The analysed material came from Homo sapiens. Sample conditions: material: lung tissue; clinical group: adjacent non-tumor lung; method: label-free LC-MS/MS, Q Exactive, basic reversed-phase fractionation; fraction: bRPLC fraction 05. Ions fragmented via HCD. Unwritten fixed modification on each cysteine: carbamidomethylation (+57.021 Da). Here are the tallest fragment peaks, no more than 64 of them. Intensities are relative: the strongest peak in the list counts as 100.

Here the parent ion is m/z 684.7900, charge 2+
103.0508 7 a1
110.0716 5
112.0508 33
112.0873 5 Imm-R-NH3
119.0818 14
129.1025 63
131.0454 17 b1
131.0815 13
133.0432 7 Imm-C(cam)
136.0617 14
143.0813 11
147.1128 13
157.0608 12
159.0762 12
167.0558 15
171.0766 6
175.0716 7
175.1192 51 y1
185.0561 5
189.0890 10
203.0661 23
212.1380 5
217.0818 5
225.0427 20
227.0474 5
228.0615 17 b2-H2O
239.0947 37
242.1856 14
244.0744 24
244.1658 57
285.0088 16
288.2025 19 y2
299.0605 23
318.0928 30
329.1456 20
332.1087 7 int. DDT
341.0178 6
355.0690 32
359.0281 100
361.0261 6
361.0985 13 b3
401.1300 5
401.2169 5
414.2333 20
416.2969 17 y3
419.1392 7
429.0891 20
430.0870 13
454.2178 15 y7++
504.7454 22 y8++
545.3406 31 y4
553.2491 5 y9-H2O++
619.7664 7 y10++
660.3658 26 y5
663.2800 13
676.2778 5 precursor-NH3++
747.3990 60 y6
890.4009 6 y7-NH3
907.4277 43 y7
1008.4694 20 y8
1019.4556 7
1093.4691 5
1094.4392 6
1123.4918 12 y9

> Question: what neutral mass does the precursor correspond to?
1367.565 Da, from (m/z − 1.00728) × 2.

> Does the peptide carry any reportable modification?
Yes, the following: carbamylation on the N-terminus.

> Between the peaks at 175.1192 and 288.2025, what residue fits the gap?
The difference is 113.0833, which corresponds to leucine or isoleucine (L/I), residue mass 113.0841.

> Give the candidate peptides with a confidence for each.
[Carbamyl]-SDDTCSDEKIR, 0.99

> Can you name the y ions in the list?
y1, y2, y3, y4, y5, y6, y7, y8, y9 and y10.

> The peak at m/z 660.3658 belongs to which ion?
m/z: 660.3658 | Ion: y5 | Description: the last 5 residues (DEKIR), charge 1+

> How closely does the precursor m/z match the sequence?
The computed m/z is 684.7884; the error is therefore +2.3 ppm.

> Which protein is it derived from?
Transitional endoplasmic reticulum ATPase (VCP, P55072), residues 73 to 83.